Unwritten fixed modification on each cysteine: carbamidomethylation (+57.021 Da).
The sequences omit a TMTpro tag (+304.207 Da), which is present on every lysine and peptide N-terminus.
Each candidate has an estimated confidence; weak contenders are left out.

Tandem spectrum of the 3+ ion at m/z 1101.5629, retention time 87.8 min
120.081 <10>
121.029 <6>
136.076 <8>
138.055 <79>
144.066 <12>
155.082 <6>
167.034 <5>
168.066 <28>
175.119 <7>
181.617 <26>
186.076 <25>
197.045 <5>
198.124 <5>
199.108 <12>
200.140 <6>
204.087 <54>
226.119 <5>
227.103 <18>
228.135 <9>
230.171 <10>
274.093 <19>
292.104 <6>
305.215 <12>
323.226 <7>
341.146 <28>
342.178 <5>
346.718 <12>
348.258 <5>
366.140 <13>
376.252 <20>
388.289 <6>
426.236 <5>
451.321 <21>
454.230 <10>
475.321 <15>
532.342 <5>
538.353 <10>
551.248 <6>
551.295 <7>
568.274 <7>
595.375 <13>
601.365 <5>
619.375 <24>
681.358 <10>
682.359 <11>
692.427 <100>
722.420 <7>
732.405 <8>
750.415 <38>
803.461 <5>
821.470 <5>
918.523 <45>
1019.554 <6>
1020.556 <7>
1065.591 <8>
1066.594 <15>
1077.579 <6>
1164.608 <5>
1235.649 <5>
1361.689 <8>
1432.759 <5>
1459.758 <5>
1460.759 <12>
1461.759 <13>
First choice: AVGSMPTAGS[+79.9663]AGSVPENLNLFPEPGSK
Assignment confidence: favoured, 65%
Next best: AVGSMPTAGSAGS[+79.9663]VPENLNLFPEPGSK - outside chance, 30%
These differ only in where the modification sits.
Species: Mus musculus; Neutral mass: 3301.667 Da
What each peak is for the first candidate: 692.43 -> y(4), 918.52 -> y(6), 750.42 -> b(5), 341.15 -> int PEN, 619.38 -> b(4), 451.32 -> y(1), 376.25 -> b(1), 475.32 -> b(2), 595.38 -> y(3), 346.72 -> y(4)++, 305.22 -> tag ion, 538.35 -> y(2), 681.36 -> int PENLNL, 120.08 -> imm F, 454.23 -> int PENL, 1065.59 -> y(7), 732.41 -> b(5)-H2O, 722.42 -> a(5), 568.27 -> int PENLN, 1020.56 -> b(8) isotope, 1019.55 -> b(8), 348.26 -> a(1), 1459.76 -> b(14)-H3PO4, 821.47 -> y(5), 532.34 -> b(3), 803.46 -> y(5)-H2O, 342.18 -> int NLN, 601.37 -> b(4)-H2O

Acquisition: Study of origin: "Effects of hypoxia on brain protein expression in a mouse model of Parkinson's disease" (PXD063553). This sample is of Mus musculus origin. Peptides were produced with trypsin as the protease. Which fragmentation method? HCD.